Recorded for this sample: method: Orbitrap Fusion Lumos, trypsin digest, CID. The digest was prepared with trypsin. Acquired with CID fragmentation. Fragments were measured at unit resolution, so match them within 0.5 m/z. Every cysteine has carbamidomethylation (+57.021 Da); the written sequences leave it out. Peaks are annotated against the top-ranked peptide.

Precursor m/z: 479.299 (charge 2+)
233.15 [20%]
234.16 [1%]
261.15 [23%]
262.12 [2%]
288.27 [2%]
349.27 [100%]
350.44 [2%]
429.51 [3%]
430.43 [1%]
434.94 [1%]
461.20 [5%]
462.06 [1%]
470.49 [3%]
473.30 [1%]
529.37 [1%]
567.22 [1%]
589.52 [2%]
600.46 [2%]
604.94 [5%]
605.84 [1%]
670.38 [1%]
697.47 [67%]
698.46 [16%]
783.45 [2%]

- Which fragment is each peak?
  288.27 = y2 | 697.47 = y6 | 349.27 = y6^2 | 261.15 = b2 | 670.38 = b6 | 233.15 = a2 | 470.49 = parent-H2O^2 | 698.46 = y6 M+1

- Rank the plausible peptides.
  FLPAQLLR, probability 99%

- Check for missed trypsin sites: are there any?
  No, none.

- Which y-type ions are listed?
  y2 and y6.